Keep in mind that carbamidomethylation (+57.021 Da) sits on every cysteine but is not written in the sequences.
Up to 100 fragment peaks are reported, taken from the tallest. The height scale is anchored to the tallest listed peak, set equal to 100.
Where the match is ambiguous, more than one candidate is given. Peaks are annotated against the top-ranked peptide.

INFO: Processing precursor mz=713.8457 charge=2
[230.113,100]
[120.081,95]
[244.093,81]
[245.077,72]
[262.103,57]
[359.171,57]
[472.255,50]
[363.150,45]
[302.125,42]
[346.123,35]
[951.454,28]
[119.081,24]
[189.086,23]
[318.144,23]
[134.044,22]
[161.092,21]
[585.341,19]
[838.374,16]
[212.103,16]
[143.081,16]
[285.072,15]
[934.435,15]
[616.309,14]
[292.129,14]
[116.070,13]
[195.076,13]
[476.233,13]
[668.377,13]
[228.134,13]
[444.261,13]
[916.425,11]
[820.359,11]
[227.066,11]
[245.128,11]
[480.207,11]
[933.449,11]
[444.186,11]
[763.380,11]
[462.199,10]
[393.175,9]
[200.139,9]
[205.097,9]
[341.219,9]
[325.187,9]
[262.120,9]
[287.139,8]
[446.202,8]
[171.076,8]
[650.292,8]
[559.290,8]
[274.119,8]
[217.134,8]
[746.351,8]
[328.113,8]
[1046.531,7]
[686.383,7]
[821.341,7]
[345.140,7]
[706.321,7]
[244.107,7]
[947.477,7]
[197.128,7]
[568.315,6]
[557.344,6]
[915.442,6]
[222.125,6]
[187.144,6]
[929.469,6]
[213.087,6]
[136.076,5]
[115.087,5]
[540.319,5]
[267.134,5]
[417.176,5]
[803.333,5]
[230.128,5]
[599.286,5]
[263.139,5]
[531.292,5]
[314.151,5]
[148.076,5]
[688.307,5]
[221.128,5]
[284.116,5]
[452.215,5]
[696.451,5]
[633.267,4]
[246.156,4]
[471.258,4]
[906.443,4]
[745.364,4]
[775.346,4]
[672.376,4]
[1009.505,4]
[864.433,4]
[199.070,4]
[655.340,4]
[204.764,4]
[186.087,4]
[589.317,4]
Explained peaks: 134.044 = y(1), 262.103 = y(2), 363.150 = y(3), 476.233 = y(4), 589.317 = y(5), 947.477 = y(8), 189.086 = b(2), 393.175 = b(4), 480.207 = b(5), 838.374 = b(8), 951.454 = b(9), 244.093 = y(2)-H2O, 245.077 = y(2)-NH3, 345.140 = y(3)-H2O, 346.123 = y(3)-NH3, 929.469 = y(8)-H2O, 171.076 = b(2)-H2O, 318.144 = b(3)-H2O, 462.199 = b(5)-H2O, 706.321 = b(7)-H2O, 820.359 = b(8)-H2O, 821.341 = b(8)-NH3, 933.449 = b(9)-H2O, 934.435 = b(9)-NH3, 1046.531 = b(10)-H2O, 161.092 = a(2), 452.215 = a(5), 200.139 = internal-NL-CO, 205.097 = internal-FG, 212.103 = internal-TQ-H2O, 217.134 = internal-PF-CO, 228.134 = internal-NL, 230.113 = internal-TQ, 245.128 = internal-PF, 262.120 = internal-FN, 274.119 = internal-FGS-H2O, 292.129 = internal-FGS, 341.219 = internal-NLL, 359.171 = internal-PFN, 446.202 = internal-SPFN, 472.255 = internal-PFNL, 585.341 = internal-PFNLL, 686.383 = internal-PFNLLT, 120.081 = imm F
Proposed sequence: STFGSPFNLLTQD
Match probability: 0.99
Close rivals: none
Mods: none
Elemental formula: C64H95N15O22
Theoretical neutral mass: 1425.6776 Da
Precursor mass error: -0.5 ppm
Share of listed intensity explained: 70%
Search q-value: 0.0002
Observed mass: 1425.677 Da
Termini: one end was not made by the enzyme

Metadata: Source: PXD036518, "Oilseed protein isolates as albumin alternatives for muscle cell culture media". The sample: organism: Brassica napus; material: rapeseed protein isolate; extract: alkaline extraction, acid precipitation, soluble at pH 7.2, ultrafiltration 3 kDa. For digestion, trypsin was used. Setup: Orbitrap Exploris 480, HCD.